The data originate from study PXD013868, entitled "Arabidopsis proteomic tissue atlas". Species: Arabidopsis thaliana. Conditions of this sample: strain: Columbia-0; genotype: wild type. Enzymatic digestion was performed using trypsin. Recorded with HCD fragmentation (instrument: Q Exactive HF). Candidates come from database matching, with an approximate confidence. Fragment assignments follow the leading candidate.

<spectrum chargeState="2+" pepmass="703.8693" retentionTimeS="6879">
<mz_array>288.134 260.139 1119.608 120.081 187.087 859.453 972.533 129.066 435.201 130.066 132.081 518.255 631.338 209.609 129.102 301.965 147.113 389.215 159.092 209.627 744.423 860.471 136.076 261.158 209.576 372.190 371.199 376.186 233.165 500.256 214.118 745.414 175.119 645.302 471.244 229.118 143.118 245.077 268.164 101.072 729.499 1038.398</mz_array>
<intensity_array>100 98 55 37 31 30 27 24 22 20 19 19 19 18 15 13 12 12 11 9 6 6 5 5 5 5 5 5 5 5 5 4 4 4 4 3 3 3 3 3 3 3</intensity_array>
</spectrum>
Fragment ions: Q immonium 101.072; F immonium 120.081; y1-H2O 129.102; y1 147.113; W immonium 159.092; LD internal 229.118; a2 260.139; y2 261.158; b2 288.134; y3-NH3 372.190; FLD internal 376.186; y3 389.215; b3 435.201; DILE internal 471.244; y4-H2O 500.256; y4 518.255; y5 631.338; b5-H2O 645.302; y6 744.423; y7 859.453; y8 972.533; y9 1119.608
Possible sequences:
- TWFLDILEQNK | 99%
Precursor mass error: -0.1 ppm
Matched intensity: 72%
Backbone bonds with an ion: 9 of 10
Observed mass: 1405.724 Da
Residues whose order the peaks leave open: T1-W2